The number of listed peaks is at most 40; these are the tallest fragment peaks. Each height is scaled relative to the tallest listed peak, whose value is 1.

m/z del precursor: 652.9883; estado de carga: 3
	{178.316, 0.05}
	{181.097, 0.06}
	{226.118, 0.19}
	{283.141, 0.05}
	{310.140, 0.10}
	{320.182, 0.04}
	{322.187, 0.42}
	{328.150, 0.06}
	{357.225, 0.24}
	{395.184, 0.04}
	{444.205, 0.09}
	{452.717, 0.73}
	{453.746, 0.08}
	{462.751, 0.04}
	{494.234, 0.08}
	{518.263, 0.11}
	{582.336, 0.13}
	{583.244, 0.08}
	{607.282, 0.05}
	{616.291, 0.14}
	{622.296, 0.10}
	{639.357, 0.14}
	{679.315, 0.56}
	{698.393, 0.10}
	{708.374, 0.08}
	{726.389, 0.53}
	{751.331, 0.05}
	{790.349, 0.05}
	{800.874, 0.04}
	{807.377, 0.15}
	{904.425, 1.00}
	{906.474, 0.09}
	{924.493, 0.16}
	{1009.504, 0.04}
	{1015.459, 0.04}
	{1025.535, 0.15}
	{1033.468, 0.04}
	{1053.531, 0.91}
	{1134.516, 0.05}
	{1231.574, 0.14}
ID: RTVPQGSPTEPQGGAGDFR [high]
Mods: none; Chemical formula: C82H129N27O29; Calculated mass: 1955.9450 Da; Matched intensity: 96%; Bond coverage: 13 of 18; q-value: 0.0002; Observed mass: 1955.943 Da; Residues the ladder does not order: R1-V3, P4-Q5, G16-D17, F18-R19
Fragment ions:
	{178.316, 0.05} <unknown>
	{181.097, 0.06} <unknown>
	{226.118, 0.19} <PQ internal>
	{283.141, 0.05} <y5++>
	{310.140, 0.10} <PTE-H2O internal>
	{320.182, 0.04} <b6++>
	{322.187, 0.42} <y2>
	{328.150, 0.06} <PTE internal>
	{357.225, 0.24} <b3>
	{395.184, 0.04} <y8-H2O++>
	{444.205, 0.09} <y9-NH3++>
	{452.717, 0.73} <y9++>
	{453.746, 0.08} <b9-H2O++>
	{462.751, 0.04} <b9++>
	{494.234, 0.08} <y4>
	{518.263, 0.11} <b10-H2O++>
	{582.336, 0.13} <b5>
	{583.244, 0.08} <unknown>
	{607.282, 0.05} <y12-H2O++>
	{616.291, 0.14} <y12++>
	{622.296, 0.10} <y6>
	{639.357, 0.14} <b6>
	{679.315, 0.56} <y7>
	{698.393, 0.10} <a7>
	{708.374, 0.08} <b7-H2O>
	{726.389, 0.53} <b7>
	{751.331, 0.05} <unknown>
	{790.349, 0.05} <y8-NH3>
	{800.874, 0.04} <y16++>
	{807.377, 0.15} <y8>
	{904.425, 1.00} <y9>
	{906.474, 0.09} <b9-H2O>
	{924.493, 0.16} <b9>
	{1009.504, 0.04} <unknown>
	{1015.459, 0.04} <y10-H2O>
	{1025.535, 0.15} <a10>
	{1033.468, 0.04} <y10>
	{1053.531, 0.91} <b10>
	{1134.516, 0.05} <y11>
	{1231.574, 0.14} <y12>

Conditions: The study covers Yarrowia lipolytica and Rhodotorula toruloides. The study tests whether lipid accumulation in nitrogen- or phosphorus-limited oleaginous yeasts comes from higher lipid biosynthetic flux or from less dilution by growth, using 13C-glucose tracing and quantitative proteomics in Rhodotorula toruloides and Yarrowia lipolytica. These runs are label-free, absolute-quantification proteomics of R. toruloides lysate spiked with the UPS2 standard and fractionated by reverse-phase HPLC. Conditions of this sample: strain: IFO0880; material: cells; method: label-free data-dependent acquisition, Orbitrap Fusion Lumos. Protease: trypsin. The technique used to fragment the peptides was HCD.